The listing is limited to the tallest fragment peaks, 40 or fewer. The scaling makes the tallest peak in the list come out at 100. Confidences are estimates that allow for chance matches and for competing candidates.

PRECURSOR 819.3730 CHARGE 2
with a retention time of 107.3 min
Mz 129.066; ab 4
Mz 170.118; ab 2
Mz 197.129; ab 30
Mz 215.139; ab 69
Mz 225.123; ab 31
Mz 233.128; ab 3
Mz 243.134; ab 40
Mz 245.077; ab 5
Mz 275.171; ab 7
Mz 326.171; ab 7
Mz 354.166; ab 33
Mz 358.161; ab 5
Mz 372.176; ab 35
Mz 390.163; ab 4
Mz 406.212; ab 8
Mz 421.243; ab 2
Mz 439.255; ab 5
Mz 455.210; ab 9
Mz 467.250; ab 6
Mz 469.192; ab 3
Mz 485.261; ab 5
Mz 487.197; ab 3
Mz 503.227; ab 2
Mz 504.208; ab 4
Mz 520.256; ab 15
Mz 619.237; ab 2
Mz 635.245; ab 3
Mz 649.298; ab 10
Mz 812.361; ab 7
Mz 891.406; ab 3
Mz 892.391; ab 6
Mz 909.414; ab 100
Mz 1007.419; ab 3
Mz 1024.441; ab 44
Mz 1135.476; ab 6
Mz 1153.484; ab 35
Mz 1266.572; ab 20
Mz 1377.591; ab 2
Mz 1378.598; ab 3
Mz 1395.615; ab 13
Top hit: EIELEDPYENMGAK
Assignment confidence: very high, 99%
PTMs: none; Monoisotopic mass: 1636.7291 Da; Share of listed intensity explained: 90%; Cleavages seen: 10 of 13; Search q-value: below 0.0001; Measured neutral mass: 1636.731 Da
Explained peaks:
Mz 129.066; ab 4; ion internal GA
Mz 170.118; ab 2; ion none
Mz 197.129; ab 30; ion none
Mz 215.139; ab 69; ion a2
Mz 225.123; ab 31; ion b2-H2O
Mz 233.128; ab 3; ion none
Mz 243.134; ab 40; ion b2
Mz 245.077; ab 5; ion internal ED
Mz 275.171; ab 7; ion y3
Mz 326.171; ab 7; ion none
Mz 354.166; ab 33; ion b3-H2O
Mz 358.161; ab 5; ion internal LED
Mz 372.176; ab 35; ion b3
Mz 390.163; ab 4; ion internal PYE
Mz 406.212; ab 8; ion y4
Mz 421.243; ab 2; ion none
Mz 439.255; ab 5; ion none
Mz 455.210; ab 9; ion y8(2+)
Mz 467.250; ab 6; ion b4-H2O
Mz 469.192; ab 3; ion none
Mz 485.261; ab 5; ion b4
Mz 487.197; ab 3; ion none
Mz 503.227; ab 2; ion y5-NH3
Mz 504.208; ab 4; ion y9-NH3(2+)
Mz 520.256; ab 15; ion y5
Mz 619.237; ab 2; ion none
Mz 635.245; ab 3; ion internal PYENM
Mz 649.298; ab 10; ion y6
Mz 812.361; ab 7; ion y7
Mz 891.406; ab 3; ion y8-H2O
Mz 892.391; ab 6; ion y8-NH3
Mz 909.414; ab 100; ion y8
Mz 1007.419; ab 3; ion y9-NH3
Mz 1024.441; ab 44; ion y9
Mz 1135.476; ab 6; ion y10-H2O
Mz 1153.484; ab 35; ion y10
Mz 1266.572; ab 20; ion y11
Mz 1377.591; ab 2; ion y12-H2O
Mz 1378.598; ab 3; ion y12-H2O isotope
Mz 1395.615; ab 13; ion y12

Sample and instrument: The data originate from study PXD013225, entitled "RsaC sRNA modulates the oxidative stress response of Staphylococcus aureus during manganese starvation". The sample under study is from Staphylococcus aureus. The study examines how the atypical small RNA RsaC of Staphylococcus aureus controls the oxidative stress response, manganese import and nutritional immunity. Label-free proteomics compared cytoplasmic proteins of tested strains grown for 6 h in BHI or in manganese-depleted (chelex-treated) BHI with or without added MnCl2. The sample: material: cytoplasmic proteins; method: label-free nanoLC-MS/MS. The protease here was trypsin.